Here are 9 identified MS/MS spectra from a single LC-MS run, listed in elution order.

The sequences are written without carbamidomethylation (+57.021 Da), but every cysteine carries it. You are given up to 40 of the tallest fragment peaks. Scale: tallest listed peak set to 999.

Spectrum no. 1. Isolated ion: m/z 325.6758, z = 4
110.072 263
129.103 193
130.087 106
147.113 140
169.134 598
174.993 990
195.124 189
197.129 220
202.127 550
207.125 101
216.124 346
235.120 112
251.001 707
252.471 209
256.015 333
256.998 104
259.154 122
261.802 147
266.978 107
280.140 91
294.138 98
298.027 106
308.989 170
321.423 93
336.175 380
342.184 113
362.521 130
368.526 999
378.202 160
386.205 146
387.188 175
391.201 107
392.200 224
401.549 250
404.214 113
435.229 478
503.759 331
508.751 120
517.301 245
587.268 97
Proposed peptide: PVPHGSAHLQEK [0.99]
Mods: none
Elemental formula: C57H90N18O17
Backbone bonds with an ion: 8 of 11
Measured neutral mass: 1298.674 Da
Order not shown by the fragments: G5-H8
Annotation: 147.11 y1 +K, 404.21 y3 +QE, 517.30 y4 +L, 259.15 y4^2, 435.23 y8^2, 503.76 y9^2 +H, 336.18 y9^3, 368.53 y10^3 +P, 401.55 y11^3 +V, 197.13 b2 +PV, 216.12 b4^2 +PH, 392.20 b8^2, 261.80 b8^3, 342.18 b10^3 +LQ, 129.10 y1-18, 130.09 y1-17, 386.21 y3-18, 387.19 y3-17, 169.13 a2, 321.42 prec-17^4, 207.13 PH-28 internal, 235.12 PH internal, 587.27 PHGSAH internal, 110.07 imm. H

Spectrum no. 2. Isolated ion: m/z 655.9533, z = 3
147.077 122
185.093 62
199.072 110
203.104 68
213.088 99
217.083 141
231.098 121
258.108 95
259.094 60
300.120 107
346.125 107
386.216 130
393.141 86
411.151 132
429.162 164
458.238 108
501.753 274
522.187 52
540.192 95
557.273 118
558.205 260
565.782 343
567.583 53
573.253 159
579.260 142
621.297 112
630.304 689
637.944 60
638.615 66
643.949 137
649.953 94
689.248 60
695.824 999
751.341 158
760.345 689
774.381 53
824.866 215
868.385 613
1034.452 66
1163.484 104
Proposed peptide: ETSEEMEQSGEASGKPNR [0.99]
Mods: none
Elemental formula: C76H124N24O35S
Backbone bonds with an ion: 9 of 17
Measured neutral mass: 1964.838 Da
Order not shown by the fragments: E1-T2, G10-K15, P16-R18
Annotation: 386.22 y3 +PNR, 458.24 y9^2, 501.75 y10^2 +S, 565.78 y11^2 +Q, 630.30 y12^2 +E, 695.82 y13^2 +M, 760.35 y14^2 +E, 824.87 y15^2 +E, 868.39 y16^2 +S, 579.26 y16^3, 231.10 b2 +ET, 557.27 y11-17^2, 621.30 y12-18^2, 751.34 y14-18^2, 213.09 b2-18, 300.12 b3-18, 429.16 b4-18, 558.21 b5-18, 689.25 b6-18, 203.10 a2, 649.95 prec-18^3, 199.07 SE-18 internal, 217.08 SE internal, 258.11 EQ internal, 259.09 EE internal, 346.13 SEE internal

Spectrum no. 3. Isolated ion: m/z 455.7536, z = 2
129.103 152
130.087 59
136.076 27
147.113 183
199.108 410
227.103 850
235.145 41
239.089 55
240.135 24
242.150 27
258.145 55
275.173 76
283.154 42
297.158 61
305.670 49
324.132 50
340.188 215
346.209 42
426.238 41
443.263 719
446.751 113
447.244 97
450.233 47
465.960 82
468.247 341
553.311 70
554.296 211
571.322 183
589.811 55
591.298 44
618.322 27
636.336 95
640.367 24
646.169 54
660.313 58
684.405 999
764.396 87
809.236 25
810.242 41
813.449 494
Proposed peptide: PEIQPAQK [0.99]
Mods: none
Elemental formula: C40H67N11O13
Backbone bonds with an ion: 7 of 7
Measured neutral mass: 909.493 Da
Order not shown by the fragments: none
Annotation: 147.11 y1 +K, 275.17 y2 +Q, 346.21 y3 +A, 443.26 y4 +P, 571.32 y5 +Q, 684.41 y6 +I, 813.45 y7 +E, 227.10 b2 +PE, 340.19 b3 +I, 468.25 b4 +Q, 636.34 b6 +PA, 764.40 b7 +Q, 129.10 y1-18, 130.09 y1-17, 258.15 y2-17, 426.24 y4-17, 554.30 y5-17, 450.23 b4-18, 618.32 b6-18, 199.11 a2, 446.75 prec-18^2, 447.24 prec-17^2, 242.15 IQ internal, 297.16 QPA internal

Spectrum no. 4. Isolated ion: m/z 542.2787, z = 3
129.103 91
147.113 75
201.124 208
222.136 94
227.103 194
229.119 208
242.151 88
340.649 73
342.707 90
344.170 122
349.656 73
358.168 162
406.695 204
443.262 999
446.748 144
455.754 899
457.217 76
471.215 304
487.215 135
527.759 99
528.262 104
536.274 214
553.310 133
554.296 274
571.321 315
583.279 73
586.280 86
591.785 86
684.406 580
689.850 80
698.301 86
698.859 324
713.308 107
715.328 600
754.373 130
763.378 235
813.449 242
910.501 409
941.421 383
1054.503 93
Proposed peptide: VEKDNEPEIQPAQK [0.99]
Mods: none
Elemental formula: C69H113N19O26
Backbone bonds with an ion: 9 of 13
Measured neutral mass: 1623.814 Da
Order not shown by the fragments: K3-N5, P11-Q13
Annotation: 147.11 y1 +K, 443.26 y4 +PAQ, 222.14 y4^2, 571.32 y5 +Q, 684.41 y6 +I, 342.71 y6^2, 813.45 y7 +E, 910.50 y8 +P, 455.75 y8^2, 698.86 y12^2, 763.38 y13^2 +E, 229.12 b2 +VE, 586.28 b5 +KDN, 715.33 b6 +E, 358.17 b6^2, 406.70 b7^2 +P, 941.42 b8 +E, 471.22 b8^2, 1054.50 b9 +I, 527.76 b9^2, 591.79 b10^2 +Q, 129.10 y1-18, 554.30 y5-17, 446.75 y8-18^2, 689.85 y12-18^2, 754.37 y13-18^2, 698.30 b6-17, 349.66 b6-17^2, 583.28 b10-17^2, 201.12 a2, 536.27 prec-18^3, 227.10 EP internal, 242.15 IQ internal, 487.22 EKDN internal, 528.26 b9^2 13C

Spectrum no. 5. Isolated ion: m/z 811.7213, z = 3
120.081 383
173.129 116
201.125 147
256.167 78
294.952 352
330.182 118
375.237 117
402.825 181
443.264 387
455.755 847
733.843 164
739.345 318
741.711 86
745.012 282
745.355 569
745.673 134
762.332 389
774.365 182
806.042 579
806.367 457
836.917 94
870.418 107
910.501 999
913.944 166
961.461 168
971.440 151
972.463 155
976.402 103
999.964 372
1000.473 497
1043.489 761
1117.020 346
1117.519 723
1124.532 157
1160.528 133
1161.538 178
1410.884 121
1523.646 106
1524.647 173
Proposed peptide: LSFSGDSDVEKDNEPEIQPAQK [0.90]
Mods: none
Elemental formula: C103H161N27O41
Backbone bonds with an ion: 9 of 21
Measured neutral mass: 2432.142 Da
Order not shown by the fragments: D8-E14, P15-Q18, P19-K22
Annotation: 443.26 y4, 910.50 y8, 455.76 y8^2, 870.42 y15^2, 913.94 y16^2 +S, 971.44 y17^2 +D, 999.96 y18^2 +G, 1043.49 y19^2 +S, 1117.02 y20^2 +F, 745.01 y20^3, 1160.53 y21^2 +S, 201.13 b2 +LS, 1523.65 b14, 762.33 b14^2, 330.18 b3-18, 173.13 a2, 806.04 prec-17^3, 120.08 imm. F, 1000.47 y18^2 13C, 1117.52 y20^2 13C, 1524.65 b14 13C

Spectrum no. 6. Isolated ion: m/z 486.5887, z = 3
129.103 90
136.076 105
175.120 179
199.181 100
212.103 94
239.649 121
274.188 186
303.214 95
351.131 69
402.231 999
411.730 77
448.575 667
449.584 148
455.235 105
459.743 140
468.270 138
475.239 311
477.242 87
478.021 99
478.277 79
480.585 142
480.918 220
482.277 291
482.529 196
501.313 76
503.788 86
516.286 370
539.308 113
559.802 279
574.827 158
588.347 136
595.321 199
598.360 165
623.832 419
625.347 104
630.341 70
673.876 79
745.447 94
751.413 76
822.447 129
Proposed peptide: NPGASLDPLDFRR [0.99]
Mods: none
Elemental formula: C63H100N20O20
Backbone bonds with an ion: 9 of 12
Measured neutral mass: 1456.744 Da
Order not shown by the fragments: P8-D10, F11-R12
Annotation: 175.12 y1 +R, 239.65 y3^2 +FR, 402.23 y6^2 +PLD, 459.74 y7^2 +D, 516.29 y8^2 +L, 559.80 y9^2 +S, 595.32 y10^2 +A, 623.83 y11^2 +G, 448.58 y12^3 +P, 212.10 b2 +NP, 480.59 prec-18^3, 480.92 prec-17^3

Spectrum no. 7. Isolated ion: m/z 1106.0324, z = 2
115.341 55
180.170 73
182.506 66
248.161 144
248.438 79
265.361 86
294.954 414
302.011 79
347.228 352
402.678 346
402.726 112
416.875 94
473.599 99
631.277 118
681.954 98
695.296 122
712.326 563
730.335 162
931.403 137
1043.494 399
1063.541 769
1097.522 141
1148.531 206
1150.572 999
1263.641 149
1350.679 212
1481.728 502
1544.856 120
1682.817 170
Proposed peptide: NSAQETVMSLSPM[Oxidation]TEEIVTK [0.90]
Mods: oxidation on M13
Elemental formula: C91H155N23O36S2
Backbone bonds with an ion: 8 of 19
Measured neutral mass: 2210.050 Da
Order not shown by the fragments: N1-T6, P12-I17, T19-K20
Annotation: 248.16 y2 +TK, 347.23 y3 +V, 1063.54 y9, 1150.57 y10 +S, 1263.64 y11 +L, 1350.68 y12 +S, 1481.73 y13 +M, 631.28 b6, 730.34 b7 +V, 1148.53 b11, 712.33 b7-18, 1043.49 b10-18, 1097.52 prec-17^2

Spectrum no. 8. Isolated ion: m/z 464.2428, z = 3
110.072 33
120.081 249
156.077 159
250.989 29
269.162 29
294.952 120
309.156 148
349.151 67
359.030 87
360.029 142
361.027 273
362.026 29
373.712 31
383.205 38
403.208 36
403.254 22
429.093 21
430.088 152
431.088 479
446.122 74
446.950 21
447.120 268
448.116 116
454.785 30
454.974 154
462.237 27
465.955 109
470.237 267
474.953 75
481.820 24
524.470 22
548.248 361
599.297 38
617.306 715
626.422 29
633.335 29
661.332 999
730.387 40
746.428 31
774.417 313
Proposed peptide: DRFELIFSNLH [0.99]
Mods: none
Elemental formula: C64H95N17O18
Backbone bonds with an ion: 7 of 10
Measured neutral mass: 1389.707 Da
Order not shown by the fragments: D1-E4
Annotation: 156.08 y1 +H, 269.16 y2 +L, 383.21 y3 +N, 470.24 y4 +S, 617.31 y5 +F, 309.16 y5^2, 730.39 y6 +I, 548.25 b4, 661.33 b5 +L, 774.42 b6 +I, 599.30 y5-18, 633.34 a5, 349.15 FSN internal, 462.24 IFSN internal, 110.07 imm. H, 120.08 imm. F

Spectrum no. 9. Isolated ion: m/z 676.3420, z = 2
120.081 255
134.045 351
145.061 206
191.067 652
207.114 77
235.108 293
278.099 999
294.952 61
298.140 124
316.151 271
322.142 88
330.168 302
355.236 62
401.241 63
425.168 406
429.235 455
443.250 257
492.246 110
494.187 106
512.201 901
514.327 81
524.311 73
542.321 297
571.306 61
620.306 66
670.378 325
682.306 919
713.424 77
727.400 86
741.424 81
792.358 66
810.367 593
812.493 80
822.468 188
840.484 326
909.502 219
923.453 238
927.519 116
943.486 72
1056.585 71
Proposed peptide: VSELLQGLSFSGD [0.99]
Mods: none
Elemental formula: C59H94N14O22
Backbone bonds with an ion: 10 of 12
Measured neutral mass: 1350.669 Da
Order not shown by the fragments: V1-E3
Annotation: 134.05 y1 +D, 191.07 y2 +G, 278.10 y3 +S, 425.17 y4 +F, 512.20 y5 +S, 682.31 y7 +GL, 810.37 y8 +Q, 923.45 y9 +L, 316.15 b3 +VSE, 429.24 b4 +L, 542.32 b5 +L, 670.38 b6 +Q, 727.40 b7 +G, 840.48 b8 +L, 927.52 b9 +S, 494.19 y5-18, 792.36 y8-18, 298.14 b3-18, 524.31 b5-18, 822.47 b8-18, 909.50 b9-18, 1056.59 b10-18, 401.24 a4, 514.33 a5, 812.49 a8, 145.06 SG internal, 207.11 SF-28 internal, 235.11 SF internal, 322.14 SFS internal, 330.17 SEL internal, 355.24 LLQ internal, 443.25 SELL internal, 120.08 imm. F

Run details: Sample species: Homo sapiens. The technique used to fragment the peptides was HCD.